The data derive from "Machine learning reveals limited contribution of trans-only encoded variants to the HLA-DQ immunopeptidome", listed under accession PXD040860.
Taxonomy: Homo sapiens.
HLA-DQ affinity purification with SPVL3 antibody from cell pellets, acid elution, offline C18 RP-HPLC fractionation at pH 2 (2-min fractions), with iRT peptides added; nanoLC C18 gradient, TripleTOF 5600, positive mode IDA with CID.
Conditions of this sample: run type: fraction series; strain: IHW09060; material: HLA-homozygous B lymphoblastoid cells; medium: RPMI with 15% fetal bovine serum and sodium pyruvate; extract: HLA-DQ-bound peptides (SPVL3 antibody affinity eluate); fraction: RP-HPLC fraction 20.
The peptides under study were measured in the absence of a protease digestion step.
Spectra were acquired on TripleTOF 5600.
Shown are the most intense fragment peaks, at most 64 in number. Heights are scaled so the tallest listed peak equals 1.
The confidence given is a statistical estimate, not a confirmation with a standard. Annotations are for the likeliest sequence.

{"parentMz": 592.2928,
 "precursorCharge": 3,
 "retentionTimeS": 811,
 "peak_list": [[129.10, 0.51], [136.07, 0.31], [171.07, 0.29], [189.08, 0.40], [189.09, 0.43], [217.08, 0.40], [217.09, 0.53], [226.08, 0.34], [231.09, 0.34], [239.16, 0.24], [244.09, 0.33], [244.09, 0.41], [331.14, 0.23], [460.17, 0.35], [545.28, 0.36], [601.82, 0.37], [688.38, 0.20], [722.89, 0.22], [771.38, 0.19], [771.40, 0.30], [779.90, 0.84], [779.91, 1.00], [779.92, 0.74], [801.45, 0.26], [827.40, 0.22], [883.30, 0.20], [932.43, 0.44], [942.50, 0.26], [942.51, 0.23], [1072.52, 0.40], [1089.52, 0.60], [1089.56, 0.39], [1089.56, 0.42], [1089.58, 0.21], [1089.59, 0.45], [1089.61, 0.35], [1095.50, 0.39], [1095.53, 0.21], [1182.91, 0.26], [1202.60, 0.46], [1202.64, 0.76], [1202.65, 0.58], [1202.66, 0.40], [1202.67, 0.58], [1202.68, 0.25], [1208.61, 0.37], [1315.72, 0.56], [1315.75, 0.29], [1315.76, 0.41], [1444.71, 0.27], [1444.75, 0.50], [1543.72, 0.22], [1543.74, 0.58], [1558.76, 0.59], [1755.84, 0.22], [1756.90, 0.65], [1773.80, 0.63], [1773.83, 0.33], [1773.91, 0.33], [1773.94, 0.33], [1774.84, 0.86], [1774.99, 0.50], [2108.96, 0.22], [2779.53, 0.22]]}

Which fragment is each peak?
688.38 [y5+]; 801.45 [y6+ +L]; 1089.56 [y9+ +CNA]; 545.28 [y9++]; 1202.64 [y10+ +I]; 601.82 [y10++]; 1315.72 [y11+ +I]; 1444.75 [y12+ +E]; 722.89 [y12++]; 1558.76 [y13+ +N]; 779.91 [y13++]; 217.09 [b2+ +SE]; 460.17 [b4+ +NE]; 1072.52 [y9-NH3+]; 771.38 [y13-NH3++]; 189.09 [a2+]; 331.14 [ICN internal]

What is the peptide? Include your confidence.
#1 SENEIICNALQRQKE, firm

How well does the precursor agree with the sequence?
The computed m/z is 592.2966; the error is therefore -6.4 ppm.

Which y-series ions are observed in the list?
y5, y6, y9, y10, y11, y12 and y13.

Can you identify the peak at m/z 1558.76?
Peak at m/z 1558.76, assigned y13+: the last 13 residues (NEIICNALQRQKE), charge 1+.

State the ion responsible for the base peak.
The ion at m/z 779.91 is y13++, corresponding to the last 13 residues (NEIICNALQRQKE), charge 2+.